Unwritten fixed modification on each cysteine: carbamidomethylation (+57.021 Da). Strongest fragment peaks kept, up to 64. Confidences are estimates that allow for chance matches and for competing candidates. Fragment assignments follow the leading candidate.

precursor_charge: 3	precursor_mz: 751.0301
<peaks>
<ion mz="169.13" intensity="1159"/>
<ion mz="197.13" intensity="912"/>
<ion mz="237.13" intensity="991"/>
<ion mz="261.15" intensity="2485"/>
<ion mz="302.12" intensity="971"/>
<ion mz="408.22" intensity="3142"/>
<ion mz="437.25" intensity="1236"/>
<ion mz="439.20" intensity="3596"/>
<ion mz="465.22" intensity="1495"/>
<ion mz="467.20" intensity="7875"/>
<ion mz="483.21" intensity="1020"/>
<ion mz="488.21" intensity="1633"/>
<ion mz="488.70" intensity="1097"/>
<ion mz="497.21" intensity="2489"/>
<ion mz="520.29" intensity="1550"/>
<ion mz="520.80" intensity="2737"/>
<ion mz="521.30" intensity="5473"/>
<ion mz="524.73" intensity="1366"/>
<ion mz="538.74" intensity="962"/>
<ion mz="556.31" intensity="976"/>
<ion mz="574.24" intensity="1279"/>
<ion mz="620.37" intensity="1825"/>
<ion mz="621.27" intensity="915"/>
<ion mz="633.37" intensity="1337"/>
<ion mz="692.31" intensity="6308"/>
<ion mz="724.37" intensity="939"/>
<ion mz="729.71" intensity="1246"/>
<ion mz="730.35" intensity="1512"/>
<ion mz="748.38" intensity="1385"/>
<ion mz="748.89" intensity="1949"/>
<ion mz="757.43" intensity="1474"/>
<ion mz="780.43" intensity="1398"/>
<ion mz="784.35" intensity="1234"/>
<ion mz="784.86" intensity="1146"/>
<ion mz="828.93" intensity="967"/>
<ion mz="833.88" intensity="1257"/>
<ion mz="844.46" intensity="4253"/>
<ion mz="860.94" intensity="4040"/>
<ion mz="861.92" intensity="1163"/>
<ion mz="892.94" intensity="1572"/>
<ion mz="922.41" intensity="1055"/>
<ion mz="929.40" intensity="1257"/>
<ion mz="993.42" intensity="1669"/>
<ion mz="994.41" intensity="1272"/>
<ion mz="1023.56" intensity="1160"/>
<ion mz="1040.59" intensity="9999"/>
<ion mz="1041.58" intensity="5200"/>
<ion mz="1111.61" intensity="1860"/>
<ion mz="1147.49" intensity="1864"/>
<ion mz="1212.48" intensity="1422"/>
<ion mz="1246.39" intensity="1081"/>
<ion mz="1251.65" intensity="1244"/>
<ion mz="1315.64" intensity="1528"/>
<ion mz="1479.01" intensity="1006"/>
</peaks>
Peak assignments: y2 (261.15) | y3 (408.22) | y4 (521.30) | y5 (620.37) | y6 (757.43) | y7 (844.46) | y9 (1040.59) | y9++ (520.80) | y10 (1111.61) | y10++ (556.31) | y17++ (892.94) | b5 (467.20) | b7 (621.27) | b8 (692.31) | b11 (993.42) | b11++ (497.21) | b19++ (922.41) | y9-NH3 (1023.56) | y17-CH4SO++ (860.94) | b11-H2O++ (488.21) | b11-NH3++ (488.70) | b13-CH4SO (1147.49) | a5 (439.20) | int(PV-CO) (169.13) | int(PV) (197.13) | int(HV) (237.13) | int(PM(ox)G) (302.12) | int(PVSHVL) (633.37)
Hits: {"ANSGHPGAPM(ox)GM(ox)APVSHVLFNK": "99%"}
Chemical formula: C97H151N29O29S2; Monoisotopic mass: 2250.0674 Da; Error: +0.5 ppm; Matched intensity: 67%; Bonds covered: 12 of 21; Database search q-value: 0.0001; Protein match: Transketolase (ASPBRDRAFT_194499, A0A1L9UPI5); Taxon: Aspergillus brasiliensis

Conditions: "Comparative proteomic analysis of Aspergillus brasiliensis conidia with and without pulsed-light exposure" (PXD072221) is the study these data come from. The sample material stems from Aspergillus brasiliensis CBS 101740. Conditions of this sample: strain: CBS 101740; material: conidia; treatment: pulsed light; dose: 1.24 J/cm2. The sample was digested using trypsin. MS used: Q Exactive HF.